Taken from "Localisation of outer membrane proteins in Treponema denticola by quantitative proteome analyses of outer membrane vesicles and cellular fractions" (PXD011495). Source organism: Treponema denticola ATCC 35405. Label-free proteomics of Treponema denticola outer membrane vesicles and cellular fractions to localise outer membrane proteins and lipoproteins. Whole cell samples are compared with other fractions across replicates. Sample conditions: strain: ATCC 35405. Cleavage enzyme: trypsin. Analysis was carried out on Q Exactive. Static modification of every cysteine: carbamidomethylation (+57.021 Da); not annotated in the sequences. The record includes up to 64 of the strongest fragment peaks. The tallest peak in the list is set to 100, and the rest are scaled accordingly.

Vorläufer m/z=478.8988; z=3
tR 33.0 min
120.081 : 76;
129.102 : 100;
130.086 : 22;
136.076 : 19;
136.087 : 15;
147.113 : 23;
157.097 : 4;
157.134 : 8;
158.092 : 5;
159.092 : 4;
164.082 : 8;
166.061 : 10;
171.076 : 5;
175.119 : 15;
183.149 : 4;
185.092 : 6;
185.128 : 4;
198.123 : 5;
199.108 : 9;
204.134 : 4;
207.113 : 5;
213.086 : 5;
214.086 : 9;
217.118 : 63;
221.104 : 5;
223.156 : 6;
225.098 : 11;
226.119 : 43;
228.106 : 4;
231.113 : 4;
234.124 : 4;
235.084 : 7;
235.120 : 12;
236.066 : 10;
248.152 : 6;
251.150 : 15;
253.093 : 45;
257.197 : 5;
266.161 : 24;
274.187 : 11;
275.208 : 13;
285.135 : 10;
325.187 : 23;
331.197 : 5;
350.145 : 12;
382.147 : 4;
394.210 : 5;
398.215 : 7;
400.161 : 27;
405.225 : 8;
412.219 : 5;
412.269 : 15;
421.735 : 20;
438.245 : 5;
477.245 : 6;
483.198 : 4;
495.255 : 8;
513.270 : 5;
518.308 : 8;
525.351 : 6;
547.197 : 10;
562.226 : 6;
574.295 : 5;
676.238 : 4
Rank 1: DHFM[+15.9949]ESFLHKK
Confidence: 0.99
Chemical formula: C65H95N17O18S
Theoretical neutral mass: 1433.6762 Da
Intensity explained: 44%
Backbone bonds with an ion: 8 of 10
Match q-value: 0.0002
Species: Treponema denticola
Order not fixed by the main ion series: D1-H2, S6-F7
Assigned peaks: 147.113 = y1, 275.208 = y2, 412.269 = y3, 525.351 = y4, 253.093 = b2, 400.161 = b3, 547.197 = b4, 676.238 = b5, 129.102 = y1-H2O, 130.086 = y1-NH3, 257.197 = y2-H2O, 198.123 = y3-NH3^2+, 235.084 = b2-H2O, 382.147 = b3-H2O, 483.198 = b4-CH4SO, 225.098 = a2, 120.081 = imm. F